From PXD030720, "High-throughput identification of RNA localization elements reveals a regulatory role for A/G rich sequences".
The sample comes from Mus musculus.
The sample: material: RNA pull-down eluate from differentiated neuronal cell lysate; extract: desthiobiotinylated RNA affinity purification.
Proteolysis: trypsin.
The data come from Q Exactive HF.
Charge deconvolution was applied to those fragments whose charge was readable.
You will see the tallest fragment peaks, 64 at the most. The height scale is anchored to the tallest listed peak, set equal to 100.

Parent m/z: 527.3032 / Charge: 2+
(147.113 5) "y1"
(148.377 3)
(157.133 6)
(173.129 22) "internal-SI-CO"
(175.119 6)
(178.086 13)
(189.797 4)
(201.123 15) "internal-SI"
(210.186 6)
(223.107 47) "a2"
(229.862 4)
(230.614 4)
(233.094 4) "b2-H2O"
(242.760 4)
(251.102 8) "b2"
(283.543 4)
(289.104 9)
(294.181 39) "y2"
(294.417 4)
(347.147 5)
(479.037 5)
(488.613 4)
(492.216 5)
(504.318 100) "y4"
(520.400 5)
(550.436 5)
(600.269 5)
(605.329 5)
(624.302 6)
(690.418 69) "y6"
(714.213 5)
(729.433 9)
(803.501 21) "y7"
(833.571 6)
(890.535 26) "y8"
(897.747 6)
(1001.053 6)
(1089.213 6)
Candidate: YSISVPIFK
Confidence: almost certain, 99%
Mods: none | Elemental formula: C52H80N10O13 | Theoretical neutral mass: 1052.5906 Da | Precursor mass error: +1.2 ppm | Explained intensity: 71% | Backbone bonds with an ion: 6 of 8 | Protein: Vigilin (Hdlbp, Q8VDJ3) | Position in protein: 582-590 | Taxon: Mus musculus | Observed mass: 1052.592 Da | Cleavage: one end was not made by the enzyme